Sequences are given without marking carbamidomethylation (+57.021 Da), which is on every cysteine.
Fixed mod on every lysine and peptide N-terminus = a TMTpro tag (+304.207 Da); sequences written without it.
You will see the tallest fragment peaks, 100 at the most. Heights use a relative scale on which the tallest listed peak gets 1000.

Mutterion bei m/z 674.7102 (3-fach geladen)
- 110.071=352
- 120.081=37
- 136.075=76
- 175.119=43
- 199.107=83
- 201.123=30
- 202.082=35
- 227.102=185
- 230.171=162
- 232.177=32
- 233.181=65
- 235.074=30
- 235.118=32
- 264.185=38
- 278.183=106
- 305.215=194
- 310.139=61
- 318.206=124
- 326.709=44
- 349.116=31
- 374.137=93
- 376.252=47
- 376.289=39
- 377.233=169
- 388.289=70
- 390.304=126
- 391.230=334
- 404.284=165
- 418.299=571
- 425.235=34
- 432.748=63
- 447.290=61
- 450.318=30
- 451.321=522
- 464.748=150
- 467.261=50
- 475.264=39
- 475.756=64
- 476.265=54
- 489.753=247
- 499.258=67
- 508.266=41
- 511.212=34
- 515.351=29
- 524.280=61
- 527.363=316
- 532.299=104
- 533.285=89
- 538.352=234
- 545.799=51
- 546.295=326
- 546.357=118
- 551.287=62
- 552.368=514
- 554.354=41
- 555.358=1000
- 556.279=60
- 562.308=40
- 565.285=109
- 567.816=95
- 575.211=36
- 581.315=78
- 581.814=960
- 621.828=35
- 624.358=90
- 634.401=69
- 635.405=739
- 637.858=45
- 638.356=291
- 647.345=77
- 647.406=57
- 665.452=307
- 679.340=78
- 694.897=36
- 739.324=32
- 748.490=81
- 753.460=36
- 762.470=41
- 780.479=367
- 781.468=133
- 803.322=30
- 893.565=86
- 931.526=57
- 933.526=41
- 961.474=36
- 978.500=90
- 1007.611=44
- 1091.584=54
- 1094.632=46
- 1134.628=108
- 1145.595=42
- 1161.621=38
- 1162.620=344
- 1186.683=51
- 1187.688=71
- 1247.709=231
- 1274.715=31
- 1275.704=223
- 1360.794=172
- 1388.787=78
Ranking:
1) LHPEM[Oxidation]SNLDLTK | 99%
Formula: C76[13C]14H150N18[15N]4O27S
Species: Homo sapiens
Order not shown by the fragments: none
Peak identities:
- y1, 451.321
- y2, 552.368
- y3, 665.452
- y4, 780.479
- y5, 893.565
- y5(2+), 447.290
- y6, 1007.611
- y7, 1094.632
- b1, 418.299
- b2, 555.358
- b2(2+), 278.183
- b3(2+), 326.709
- b4(2+), 391.230
- b5(2+), 464.748
- b6(2+), 508.266
- b7(2+), 565.285
- b8(2+), 621.828
- b9(2+), 679.340
- y4-18, 762.470
- b3-18, 634.401
- b6-18(2+), 499.258
- b7-18(2+), 556.279
- a1, 390.304
- a2, 527.363
- PE-28 internal, 199.107
- SN internal, 202.082
- PE internal, 227.102
- M[Oxidation]S internal, 235.074
- HP internal, 235.118
- M[Oxidation]SN internal, 349.116
- PEM[Oxidation] internal, 374.137
- PEM[Oxidation]SN internal, 575.211
- immonium H, 110.071
- tag ion, 305.215

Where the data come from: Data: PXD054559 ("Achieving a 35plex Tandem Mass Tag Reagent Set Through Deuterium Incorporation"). The sample originates from Homo sapiens. Conditions of this sample: material: cells. Proteins were digested with trypsin. Spectra were acquired by HCD fragmentation.